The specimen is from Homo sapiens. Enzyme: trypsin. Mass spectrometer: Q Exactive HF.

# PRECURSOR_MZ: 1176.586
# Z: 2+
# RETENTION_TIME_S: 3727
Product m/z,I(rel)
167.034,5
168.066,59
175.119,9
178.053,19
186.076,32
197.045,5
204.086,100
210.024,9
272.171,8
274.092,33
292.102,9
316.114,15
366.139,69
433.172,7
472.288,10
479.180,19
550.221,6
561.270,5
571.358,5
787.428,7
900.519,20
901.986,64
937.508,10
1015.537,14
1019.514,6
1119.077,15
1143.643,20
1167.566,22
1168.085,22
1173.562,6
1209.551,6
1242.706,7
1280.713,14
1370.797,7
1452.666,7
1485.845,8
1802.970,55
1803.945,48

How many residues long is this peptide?
It contains 21 residues.

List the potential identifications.
DAQ(+0.98)YAPGYDKVKDISEVVTPR
Confidence in the match: very likely
Runners-up: none in contention

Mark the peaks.
175.119,y1
272.171,y2
316.114,b3
433.172,int(PGYD)
472.288,y4
479.180,b4
550.221,b5
561.270,int(PGYDK)
571.358,y5
787.428,y7
900.519,y8
901.986,y16²⁺
937.508,y17²⁺
1015.537,y9
1119.077,y20²⁺
1143.643,y10
1168.085,precursor-NH3²⁺
1209.551,b11
1242.706,y11
1370.797,y12
1452.666,b13
1485.845,y13
1802.970,y16

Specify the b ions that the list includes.
b3, b4, b5, b11 and b13.

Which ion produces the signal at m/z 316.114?
m/z 316.114 represents b3, namely the first 3 residues (DAQ), charge 1+.

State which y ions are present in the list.
y1, y2, y4, y5, y7, y8, y9, y10, y11, y12, y13, y16, y17 and y20.

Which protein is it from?
Complement factor B (CFB, P00751), residues 659 to 679.